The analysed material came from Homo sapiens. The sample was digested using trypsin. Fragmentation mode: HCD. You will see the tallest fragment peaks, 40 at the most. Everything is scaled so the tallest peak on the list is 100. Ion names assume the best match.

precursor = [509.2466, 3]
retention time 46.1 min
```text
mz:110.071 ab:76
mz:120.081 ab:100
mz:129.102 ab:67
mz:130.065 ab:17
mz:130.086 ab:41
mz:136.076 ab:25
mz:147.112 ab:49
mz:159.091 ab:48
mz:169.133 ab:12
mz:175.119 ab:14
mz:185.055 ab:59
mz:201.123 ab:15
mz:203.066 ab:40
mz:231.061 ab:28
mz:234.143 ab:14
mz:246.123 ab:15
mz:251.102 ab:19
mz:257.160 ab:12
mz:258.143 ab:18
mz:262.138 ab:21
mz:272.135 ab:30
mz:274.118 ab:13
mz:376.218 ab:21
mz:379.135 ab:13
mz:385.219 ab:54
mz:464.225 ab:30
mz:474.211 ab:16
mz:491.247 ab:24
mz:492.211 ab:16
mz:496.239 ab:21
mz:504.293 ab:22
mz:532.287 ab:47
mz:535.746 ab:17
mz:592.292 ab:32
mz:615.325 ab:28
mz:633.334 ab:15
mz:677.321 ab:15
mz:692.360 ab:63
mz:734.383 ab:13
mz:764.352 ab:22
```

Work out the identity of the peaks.
147.112: y1
376.218: y3
491.247: y4
246.123: y4(2+)
677.321: y5
764.352: y6
272.135: b2
385.219: b3
532.287: b4
633.334: b5
129.102: y1-18
130.086: y1-17
257.160: y2-18
258.143: y2-17
615.325: b5-18
504.293: a4
274.118: int SW
120.081: imm F
159.091: imm W

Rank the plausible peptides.
RDLFTESWDTQK
Confidence in the match: 0.99

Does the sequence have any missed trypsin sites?
Missed after R1; count 1.

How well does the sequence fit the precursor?
The calculated value is m/z 509.2476, and the resulting error is -1.9 ppm.

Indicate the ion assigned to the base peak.
m/z: 120.081 | Ion: imm F | Description: the immonium ion of phenylalanine

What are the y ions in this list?
y1, y3, y4, y5 and y6.